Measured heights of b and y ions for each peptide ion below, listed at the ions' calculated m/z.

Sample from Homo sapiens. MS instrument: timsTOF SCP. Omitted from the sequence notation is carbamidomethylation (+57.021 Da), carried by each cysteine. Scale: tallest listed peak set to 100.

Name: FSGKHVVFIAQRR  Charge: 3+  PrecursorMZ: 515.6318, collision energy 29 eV
445.272 <73> [y7 2+]
494.806 <91> [y8 2+]
530.316 <88> [y4]
563.336 <55> [y9 2+]
627.383 <45> [y10 2+]
655.894 <100> [y11 2+]
699.410 <91> [y12 2+]
889.537 <45> [y7]
902.488 <45> [b8]

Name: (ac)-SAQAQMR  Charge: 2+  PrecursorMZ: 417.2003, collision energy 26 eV
306.159 <29> [y2]
329.146 <26> [b3]
400.183 <14> [b4]
434.218 <51> [y3]
505.255 <100> [y4]
633.314 <43> [y5]
704.351 <15> [y6]

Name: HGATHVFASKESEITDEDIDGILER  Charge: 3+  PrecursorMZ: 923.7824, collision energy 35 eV
304.162 <44> [y2]
367.172 <59> [b4]
417.246 <47> [y3]
518.770 <82> [b10 2+]
530.269 <28> [y9 2+]
530.330 <45> [y4]
583.291 <53> [b11 2+]
587.351 <100> [y5]
603.300 <77> [b6]
626.807 <66> [b12 2+]
638.307 <63> [y11 2+]
691.328 <68> [b13 2+]
702.378 <50> [y6]
747.870 <57> [b14 2+]
750.368 <21> [b7]
815.462 <19> [y7]
821.405 <45> [b8]
930.489 <42> [y8]
931.455 <69> [y16 2+]
974.971 <90> [y17 2+]
977.943 <38> [b18 2+]
1034.484 <39> [b19 2+]
1036.532 <29> [b10]
1059.532 <40> [y9]
1275.606 <30> [y11]
1388.690 <19> [y12]

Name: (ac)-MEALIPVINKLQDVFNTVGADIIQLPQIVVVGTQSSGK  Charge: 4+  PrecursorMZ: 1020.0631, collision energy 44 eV
303.101 <39> [b2]
374.138 <100> [b3]
378.198 <51> [y4]
487.222 <20> [b4]
506.257 <37> [y5]
600.306 <53> [b5]
650.367 <44> [y13 2+]
697.359 <45> [b6]
706.909 <83> [y14 2+]
862.463 <40> [y9]
1299.727 <21> [y13]

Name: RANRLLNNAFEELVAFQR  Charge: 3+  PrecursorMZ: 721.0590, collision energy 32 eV
303.178 <41> [y2]
342.188 <30> [b3]
419.754 <45> [b7 2+]
476.775 <68> [b8 2+]
498.290 <83> [b4]
512.294 <91> [b9 2+]
521.283 <9> [y4]
585.828 <59> [b10 2+]
620.352 <21> [y5]
650.349 <57> [b11 2+]
714.871 <58> [b12 2+]
733.436 <100> [y6]
771.413 <38> [b13 2+]
775.902 <83> [y13 2+]
820.947 <51> [b14 2+]
862.478 <46> [y7]
991.521 <50> [y8]
1003.034 <66> [y17 2+]

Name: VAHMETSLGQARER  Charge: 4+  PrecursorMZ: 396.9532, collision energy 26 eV
284.631 <66> [b5 2+]
308.172 <48> [b3]
330.183 <100> [y5 2+]
358.694 <83> [y6 2+]
415.236 <64> [y7 2+]
435.213 <41> [b8 2+]
458.752 <63> [y8 2+]
460.263 <32> [y3]
509.275 <50> [y9 2+]
531.300 <13> [y4]
568.255 <67> [b5]
573.797 <63> [y10 2+]
639.317 <53> [y11 2+]
659.358 <8> [y5]
716.380 <50> [y6]
743.365 <41> [y13 2+]
829.464 <37> [y7]
916.496 <58> [y8]
1017.544 <34> [y9]

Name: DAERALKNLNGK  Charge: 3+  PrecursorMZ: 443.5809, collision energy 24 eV
273.156 <38> [y5 2+]
318.177 <52> [y3]
392.719 <11> [b7 2+]
431.261 <33> [y4]
449.741 <37> [b8 2+]
472.215 <28> [b4]
543.252 <44> [b5]
545.304 <25> [y5]
571.836 <100> [y10 2+]
591.815 <41> [b11 2+]
607.354 <60> [y11 2+]
656.336 <32> [b6]
673.399 <58> [y6]
784.431 <16> [b7]

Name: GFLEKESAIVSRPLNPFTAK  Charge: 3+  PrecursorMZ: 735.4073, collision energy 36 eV
218.150 <62> [y2]
318.181 <100> [b3]
319.198 <55> [y3]
339.184 <18> [y6 2+]
444.253 <27> [y8 2+]
447.224 <34> [b4]
522.303 <18> [y9 2+]
563.319 <22> [y5]
565.819 <60> [y10 2+]
581.311 <21> [b11 2+]
615.354 <32> [y11 2+]
659.362 <29> [b12 2+]
671.896 <41> [y12 2+]
677.362 <15> [y6]
704.361 <49> [b6]
707.414 <37> [y13 2+]
750.930 <71> [y14 2+]
764.430 <39> [b14 2+]
790.446 <64> [y7]
791.393 <29> [b7]
815.452 <42> [y15 2+]
821.452 <40> [b15 2+]
862.430 <17> [b8]
869.978 <41> [b16 2+]
879.499 <54> [y16 2+]
887.499 <30> [y8]
943.512 <38> [b17 2+]
944.020 <42> [y17 2+]

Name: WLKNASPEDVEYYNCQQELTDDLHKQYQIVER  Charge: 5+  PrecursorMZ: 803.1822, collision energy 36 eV
300.171 <62> [b2]
304.162 <32> [y2]
350.692 <48> [b6 2+]
399.219 <71> [b7 2+]
403.230 <48> [y3]
428.266 <45> [b3]
516.314 <47> [y4]
521.254 <57> [b9 2+]
532.298 <55> [y8 2+]
542.309 <39> [b4]
570.788 <57> [b10 2+]
600.828 <94> [y9 2+]
613.346 <56> [b5]
635.309 <78> [b11 2+]
657.370 <42> [y10 2+]
700.378 <100> [b6]
714.883 <62> [y11 2+]
772.397 <65> [y12 2+]
798.372 <35> [b13 2+]
807.436 <38> [y6]
822.921 <87> [y13 2+]
879.463 <48> [y14 2+]
926.473 <38> [b8]
935.409 <9> [b15 2+]
935.495 <36> [y7]
943.984 <28> [y15 2+]
1008.013 <65> [y16 2+]
1041.500 <9> [b9]
1063.468 <87> [b17 2+]
1127.989 <59> [b18 2+]